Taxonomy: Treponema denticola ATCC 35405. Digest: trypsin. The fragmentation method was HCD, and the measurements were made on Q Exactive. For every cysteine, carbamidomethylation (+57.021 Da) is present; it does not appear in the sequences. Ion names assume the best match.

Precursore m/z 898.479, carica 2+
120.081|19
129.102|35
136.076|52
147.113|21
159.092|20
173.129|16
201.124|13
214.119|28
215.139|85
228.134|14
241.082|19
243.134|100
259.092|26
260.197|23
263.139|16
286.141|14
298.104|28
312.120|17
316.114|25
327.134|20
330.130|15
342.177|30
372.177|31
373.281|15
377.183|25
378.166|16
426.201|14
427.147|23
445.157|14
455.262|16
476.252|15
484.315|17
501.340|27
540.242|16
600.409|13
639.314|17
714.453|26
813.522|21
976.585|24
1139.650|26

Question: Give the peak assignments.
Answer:
129.102	y1-H2O
136.076	imm(Y)
147.113	y1
214.119	int(VN)
215.139	a2
228.134	int(VQ)
241.082	int(EE-H2O)
243.134	b2
259.092	int(EE)
260.197	y2
263.139	int(VY)
286.141	int(ADV)
298.104	int(EAD-H2O)
312.120	int(EEA-H2O)
316.114	int(EAD)
327.134	int(YY)
330.130	int(EEA)
342.177	int(NVQ)
372.177	b3
373.281	y3
377.183	int(YVN)
378.166	int(DVY)
426.201	int(VYY)
445.157	int(EEAD)
455.262	int(NVQI)
476.252	int(YVNV)
484.315	y4-NH3
501.340	y4
540.242	int(YYVN)
600.409	y5
714.453	y6
813.522	y7
976.585	y8
1139.650	y9

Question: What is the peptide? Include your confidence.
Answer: IEEADVYYVNVQILK
Certainty: very strong
Close rivals: -

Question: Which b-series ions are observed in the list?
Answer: b2 and b3.

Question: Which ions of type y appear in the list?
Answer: y1, y2, y3, y4, y5, y6, y7, y8 and y9.

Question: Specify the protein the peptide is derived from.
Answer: Uncharacterized protein (TDE_1480, Q73MM8), residues 28 to 42.